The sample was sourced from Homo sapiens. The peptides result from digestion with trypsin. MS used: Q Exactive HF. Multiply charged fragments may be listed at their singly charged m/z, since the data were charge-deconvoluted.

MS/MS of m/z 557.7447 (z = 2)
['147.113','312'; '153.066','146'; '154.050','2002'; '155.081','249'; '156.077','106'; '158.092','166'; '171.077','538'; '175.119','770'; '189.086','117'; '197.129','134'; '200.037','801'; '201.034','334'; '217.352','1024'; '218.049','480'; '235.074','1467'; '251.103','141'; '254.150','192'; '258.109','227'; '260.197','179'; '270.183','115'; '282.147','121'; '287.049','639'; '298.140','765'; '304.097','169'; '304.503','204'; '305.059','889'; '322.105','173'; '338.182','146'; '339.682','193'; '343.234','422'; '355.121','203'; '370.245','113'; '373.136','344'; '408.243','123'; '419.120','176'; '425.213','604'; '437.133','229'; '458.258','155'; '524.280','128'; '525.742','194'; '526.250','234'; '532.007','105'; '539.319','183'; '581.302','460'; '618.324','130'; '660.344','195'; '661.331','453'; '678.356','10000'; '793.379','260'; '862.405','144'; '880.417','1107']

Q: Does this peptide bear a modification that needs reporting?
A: Yes, record oxidation on M2.

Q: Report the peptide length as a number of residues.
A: 10 residues in total.

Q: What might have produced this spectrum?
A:
1. SM[+15.9949]SDPGVSYR | 0.99

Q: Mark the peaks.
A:
mz,ion
155.081,int PG
158.092,y1-NH3
171.077,b2-CH4SO
175.119,y1
235.074,b2
251.103,int SY
254.150,int PGV
258.109,b3-CH4SO
282.147,y5-H2O++
304.097,b3-H2O
322.105,b3
338.182,y2
339.682,y6++
373.136,b4-CH4SO
419.120,b4-H2O
425.213,y3
437.133,b4
524.280,y4
525.742,precursor-CH4SO++
581.302,y5
660.344,y6-H2O
661.331,y6-NH3
678.356,y6
793.379,y7
862.405,y8-H2O
880.417,y8